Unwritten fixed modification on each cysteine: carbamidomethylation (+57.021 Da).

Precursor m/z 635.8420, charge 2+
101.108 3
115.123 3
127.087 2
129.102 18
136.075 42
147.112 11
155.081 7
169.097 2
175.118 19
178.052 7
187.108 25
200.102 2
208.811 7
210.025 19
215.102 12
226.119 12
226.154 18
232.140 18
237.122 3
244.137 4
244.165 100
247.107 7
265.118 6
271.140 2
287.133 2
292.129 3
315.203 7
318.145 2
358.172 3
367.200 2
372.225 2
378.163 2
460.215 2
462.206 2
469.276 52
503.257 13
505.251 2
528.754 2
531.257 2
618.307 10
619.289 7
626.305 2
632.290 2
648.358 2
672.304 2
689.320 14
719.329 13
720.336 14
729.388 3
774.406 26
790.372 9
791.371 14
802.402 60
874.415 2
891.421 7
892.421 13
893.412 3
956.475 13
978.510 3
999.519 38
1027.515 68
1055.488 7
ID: SRSEATGIPGAPK
Confidence: confident
Modifications: none
Formula: C53H91N17O19
Calculated mass: 1269.6677 Da
Error: +1.4 ppm
Explained intensity: 61%
Cleavages seen: 10 of 12
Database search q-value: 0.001
Protein's organism: Amycolatopsis mediterranei
Precursor neutral mass: 1269.669 Da
Stretches of unproven order: S1-R2, S3-E4
Interpreted peaks: 101.108 is imm(K); 127.087 is internal PG-CO; 129.102 is y1-H2O; 147.112 is y1; 155.081 is internal PG; 169.097 is internal AP; 226.119 is internal PGA; 226.154 is y2-H2O; 244.137 is b2; 244.165 is y2; 315.203 is y3; 372.225 is y4; 460.215 is b4; 469.276 is y5; 503.257 is a5; 505.251 is b11-H2O++; 531.257 is b5; 632.290 is b6; 689.320 is b7; 774.406 is a8; 802.402 is b8; 956.475 is b10; 999.519 is a11; 1027.515 is b11

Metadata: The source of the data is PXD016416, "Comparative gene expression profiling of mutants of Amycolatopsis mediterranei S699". The specimen is from Amycolatopsis mediterranei S699. Recorded for this sample: material: cells. The digesting enzyme was trypsin. The spectra were recorded on Q Exactive.